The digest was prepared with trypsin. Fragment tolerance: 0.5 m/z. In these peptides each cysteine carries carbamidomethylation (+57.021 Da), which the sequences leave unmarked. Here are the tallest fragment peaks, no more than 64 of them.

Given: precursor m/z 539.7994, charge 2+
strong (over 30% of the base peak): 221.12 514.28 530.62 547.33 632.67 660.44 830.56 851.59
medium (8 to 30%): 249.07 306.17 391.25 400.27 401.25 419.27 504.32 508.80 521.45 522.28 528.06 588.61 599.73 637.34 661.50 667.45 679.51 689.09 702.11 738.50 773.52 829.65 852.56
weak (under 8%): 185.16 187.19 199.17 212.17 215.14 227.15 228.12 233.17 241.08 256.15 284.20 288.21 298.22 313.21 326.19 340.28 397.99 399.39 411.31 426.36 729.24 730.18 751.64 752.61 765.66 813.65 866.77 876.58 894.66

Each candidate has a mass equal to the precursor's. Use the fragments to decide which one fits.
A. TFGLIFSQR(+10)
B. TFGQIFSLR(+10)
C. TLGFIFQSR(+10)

Option: A; peptide: TFGLIFSQR(+10). Matches among the b and y ions: 12 for A, 8 for B and 8 for C.

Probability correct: 99%
Annotated peaks: {"185.16": "y1", "313.21": "y2", "400.27": "y3", "547.33": "y4", "660.44": "y5", "773.52": "y6", "830.56": "y7", "249.07": "b2", "306.17": "b3", "419.27": "b4", "679.51": "b6", "288.21": "b3-H2O", "514.28": "b5-H2O", "876.58": "b8-H2O", "221.12": "a2", "391.25": "a4", "504.32": "a5", "738.50": "a7", "530.62": "precursor-H2O^2+", "661.50": "y5 13C"}